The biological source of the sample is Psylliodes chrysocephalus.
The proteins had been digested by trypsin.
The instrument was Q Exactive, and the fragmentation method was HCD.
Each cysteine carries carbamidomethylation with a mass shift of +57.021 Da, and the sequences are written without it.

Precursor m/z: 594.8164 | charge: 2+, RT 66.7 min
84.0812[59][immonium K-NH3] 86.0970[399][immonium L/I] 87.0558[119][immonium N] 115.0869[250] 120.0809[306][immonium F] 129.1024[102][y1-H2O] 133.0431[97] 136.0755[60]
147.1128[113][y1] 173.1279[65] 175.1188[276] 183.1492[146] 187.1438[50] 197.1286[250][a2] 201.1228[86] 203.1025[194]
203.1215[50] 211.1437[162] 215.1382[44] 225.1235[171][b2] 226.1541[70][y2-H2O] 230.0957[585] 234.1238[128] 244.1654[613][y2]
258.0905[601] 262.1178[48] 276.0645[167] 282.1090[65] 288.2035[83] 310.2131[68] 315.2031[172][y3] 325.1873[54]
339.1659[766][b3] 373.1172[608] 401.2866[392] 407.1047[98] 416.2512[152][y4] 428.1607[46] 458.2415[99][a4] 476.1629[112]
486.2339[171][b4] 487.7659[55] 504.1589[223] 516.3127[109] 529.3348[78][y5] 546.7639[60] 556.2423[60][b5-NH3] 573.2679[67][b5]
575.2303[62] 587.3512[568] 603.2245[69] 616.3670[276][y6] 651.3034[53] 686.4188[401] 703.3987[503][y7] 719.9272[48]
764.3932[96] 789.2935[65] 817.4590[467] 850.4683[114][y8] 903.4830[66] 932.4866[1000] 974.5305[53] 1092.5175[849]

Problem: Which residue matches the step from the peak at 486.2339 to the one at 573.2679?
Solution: A difference of 87.0340 is observed; it matches serine (S), residue mass 87.0320.

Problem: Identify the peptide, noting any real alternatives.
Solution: (pyro)-QLNFSSITAPK (secure)

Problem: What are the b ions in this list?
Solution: b2, b3, b4 and b5.

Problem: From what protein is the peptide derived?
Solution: Staphylococcal nuclease domain-containing protein 1 (PSYICH_LOCUS7864, A0A9P0CYG5), residues 39 to 49.

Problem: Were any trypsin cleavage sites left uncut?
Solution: There are none.